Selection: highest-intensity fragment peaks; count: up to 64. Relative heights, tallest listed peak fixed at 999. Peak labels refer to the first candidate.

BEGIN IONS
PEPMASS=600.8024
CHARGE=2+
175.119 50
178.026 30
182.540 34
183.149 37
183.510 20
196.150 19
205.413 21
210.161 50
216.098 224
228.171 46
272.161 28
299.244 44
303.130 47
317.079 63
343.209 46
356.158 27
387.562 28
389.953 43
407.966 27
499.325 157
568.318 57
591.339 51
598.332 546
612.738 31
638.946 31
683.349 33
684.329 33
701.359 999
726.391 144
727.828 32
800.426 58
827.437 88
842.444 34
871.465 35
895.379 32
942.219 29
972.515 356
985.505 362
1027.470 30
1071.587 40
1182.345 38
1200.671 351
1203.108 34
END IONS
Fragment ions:
175.119	y1 +R
343.209	y3 +PA
598.332	y6 +PAS
726.391	y7 +Q
827.437	y8 +T
985.505	y10 +SA
216.098	b2 +SQ
303.130	b3 +S
356.158	b4-18
Proposed sequence: SQSATQPASPAR [secure, 99%]
Mods: none
Elemental formula: C48H81N17O19
Theoretical neutral mass: 1199.5895 Da
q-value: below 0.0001
Protein match: Alpha-ketoglutarate-dependent dioxygenase alkB homolog 3 (Alkbh3, Q8K1E6)
Residues: 20-31
Observed mass: 1199.590 Da

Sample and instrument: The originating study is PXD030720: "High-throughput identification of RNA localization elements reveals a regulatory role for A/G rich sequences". Species sampled: Mus musculus. Conditions of this sample: material: RNA pull-down eluate from differentiated neuronal cell lysate; extract: desthiobiotinylated RNA affinity purification. Digestion of the proteins employed trypsin. What were the spectra measured on? Q Exactive HF. Fragments with a clear isotope pattern were recalculated as singly charged ions.